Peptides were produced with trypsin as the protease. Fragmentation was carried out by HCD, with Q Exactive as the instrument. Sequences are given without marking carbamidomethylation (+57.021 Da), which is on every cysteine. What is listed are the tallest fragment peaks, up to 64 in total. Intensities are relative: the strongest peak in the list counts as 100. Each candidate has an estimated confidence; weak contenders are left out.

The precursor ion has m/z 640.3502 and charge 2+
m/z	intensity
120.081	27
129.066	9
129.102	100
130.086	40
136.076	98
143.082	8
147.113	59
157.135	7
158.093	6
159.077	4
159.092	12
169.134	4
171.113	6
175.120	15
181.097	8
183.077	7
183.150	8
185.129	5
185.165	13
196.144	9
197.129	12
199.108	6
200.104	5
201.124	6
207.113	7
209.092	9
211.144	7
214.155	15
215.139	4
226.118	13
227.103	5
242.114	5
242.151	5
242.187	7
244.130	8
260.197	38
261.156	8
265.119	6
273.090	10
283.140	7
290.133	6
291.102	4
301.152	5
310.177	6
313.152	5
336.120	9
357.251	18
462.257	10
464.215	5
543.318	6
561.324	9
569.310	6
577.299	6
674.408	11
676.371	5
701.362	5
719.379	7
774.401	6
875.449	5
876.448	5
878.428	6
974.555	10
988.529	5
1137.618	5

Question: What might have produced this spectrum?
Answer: AAYGDKLVSDLK
Assignment confidence: very strong, 99%
Alternative assignments: none in contention

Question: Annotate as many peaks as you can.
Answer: 129.102 [y1-18] | 130.086 [y1-17] | 136.076 [Y immonium] | 143.082 [b2] | 147.113 [y1] | 242.187 [y2-18] | 260.197 [y2] | 301.152 [internal GDK] | 336.120 [internal YGD] | 462.257 [y4] | 464.215 [internal YGDK] | 543.318 [y5-18] | 561.324 [y5] | 569.310 [y10^2+] | 674.408 [y6] | 701.362 [b7-18] | 719.379 [b7] | 974.555 [y9] | 1137.618 [y10]

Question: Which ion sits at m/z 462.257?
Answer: The signal at m/z 462.257 is annotated y4: the last 4 residues (SDLK), charge 1+.